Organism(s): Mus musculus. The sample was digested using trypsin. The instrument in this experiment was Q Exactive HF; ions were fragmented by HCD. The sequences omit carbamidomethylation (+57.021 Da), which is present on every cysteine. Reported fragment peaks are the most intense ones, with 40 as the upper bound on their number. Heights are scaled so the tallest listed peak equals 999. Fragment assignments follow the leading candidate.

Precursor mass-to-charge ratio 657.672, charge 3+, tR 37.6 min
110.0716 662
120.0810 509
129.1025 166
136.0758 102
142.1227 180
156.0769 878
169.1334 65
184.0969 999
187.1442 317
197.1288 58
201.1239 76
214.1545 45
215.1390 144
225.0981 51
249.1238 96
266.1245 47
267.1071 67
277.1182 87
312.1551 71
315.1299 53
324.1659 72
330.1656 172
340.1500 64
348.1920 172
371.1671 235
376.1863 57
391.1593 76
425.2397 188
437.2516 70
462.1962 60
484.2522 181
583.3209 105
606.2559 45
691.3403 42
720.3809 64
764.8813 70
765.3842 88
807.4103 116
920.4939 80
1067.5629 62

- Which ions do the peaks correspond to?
  156.08  y1 +H
371.17  y3 +SQ
484.25  y4 +I
583.32  y5 +V
720.38  y6 +H
807.41  y7 +S
920.49  y8 +L
1067.56  y9 +F
691.34  y12^2+ +ENA
764.88  y13^2+ +F
215.14  b2 +IT
266.12  y2-H2O
267.11  y2-NH3
197.13  b2-H2O
425.24  b3-H2O
187.14  a2
201.12  int(LS)
225.10  int(SH)
249.12  int(FE-CO)
277.12  int(FE)
312.16  int(TK(succ)-H2O)
315.13  int(ENA)
324.17  int(SHV)
330.17  int(TK(succ))
348.19  int(FLS)
376.19  int(K(succ)F)
391.16  int(FEN)
437.25  int(LSHV)
462.20  int(FENA)
110.07  Imm-H
120.08  Imm-F
765.38  y13^2+ isotope

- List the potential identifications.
  ITK(succ)FENAFLSHVISQH
Posterior probability: 0.90

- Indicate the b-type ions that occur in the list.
  b2.

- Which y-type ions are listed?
  y1, y3, y4, y5, y6, y7, y8, y9, y12 and y13.